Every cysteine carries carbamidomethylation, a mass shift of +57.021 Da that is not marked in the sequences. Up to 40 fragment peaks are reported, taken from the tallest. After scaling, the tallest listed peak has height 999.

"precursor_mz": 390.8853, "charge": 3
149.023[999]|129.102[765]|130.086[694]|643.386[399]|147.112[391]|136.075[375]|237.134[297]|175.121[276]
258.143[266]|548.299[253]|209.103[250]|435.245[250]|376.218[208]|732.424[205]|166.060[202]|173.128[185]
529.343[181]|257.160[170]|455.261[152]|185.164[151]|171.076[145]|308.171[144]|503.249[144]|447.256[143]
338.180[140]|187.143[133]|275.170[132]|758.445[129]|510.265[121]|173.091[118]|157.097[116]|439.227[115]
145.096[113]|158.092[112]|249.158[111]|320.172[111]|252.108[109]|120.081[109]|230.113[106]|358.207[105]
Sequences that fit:
1) QLVNNDNLLK 70%
Neutral mass: 1169.634 Da
Identified fragments: 129.102 y1-H2O; 130.086 y1-NH3; 147.112 y1; 455.261 b4; 187.143 y3^2

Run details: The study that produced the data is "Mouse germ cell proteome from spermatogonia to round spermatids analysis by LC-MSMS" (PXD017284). The sample was prepared from Mus musculus. Conditions of this sample: material: male germ cells; fraction: fraction 3. The enzyme used for digestion was trypsin. Acquired on Q Exactive HF with HCD.